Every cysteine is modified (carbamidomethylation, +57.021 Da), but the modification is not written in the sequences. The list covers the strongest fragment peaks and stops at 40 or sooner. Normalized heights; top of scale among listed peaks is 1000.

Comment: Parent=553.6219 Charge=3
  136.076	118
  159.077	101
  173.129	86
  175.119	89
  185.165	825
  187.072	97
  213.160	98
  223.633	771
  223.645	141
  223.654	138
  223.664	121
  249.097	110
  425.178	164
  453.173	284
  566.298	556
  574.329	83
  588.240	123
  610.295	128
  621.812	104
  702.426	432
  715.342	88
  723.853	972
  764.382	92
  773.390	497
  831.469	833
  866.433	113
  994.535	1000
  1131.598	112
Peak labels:
- y8, 994.535
- y12^2, 723.853
- y7, 831.469
- a2, 185.165
- y9^2, 566.298
- y13^2, 773.390
- y6, 702.426
- internal GEEH, 453.173
- immonium Y, 136.076
- y9, 1131.598
- y10-H2O^2, 621.812
- internal GE-CO, 159.077
- b2, 213.160
- internal GE, 187.072
- y13-H2O^2, 764.382
- y12-NH3^2, 715.342
Match: IVGEEHYETAQRVK, strong, 90%
Error: +0.9 ppm | Matched intensity: 75% | Cleavages seen: 6 of 13 | Measured neutral mass: 1657.844 Da | Order taken from the database: G3-E5, T9-K14

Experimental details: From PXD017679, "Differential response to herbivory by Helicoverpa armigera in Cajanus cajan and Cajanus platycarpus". The sample analysed here came from Cajanus cajan. Sample details: material: leaf. Proteins were digested with trypsin. Spectra were acquired on Q Exactive HF.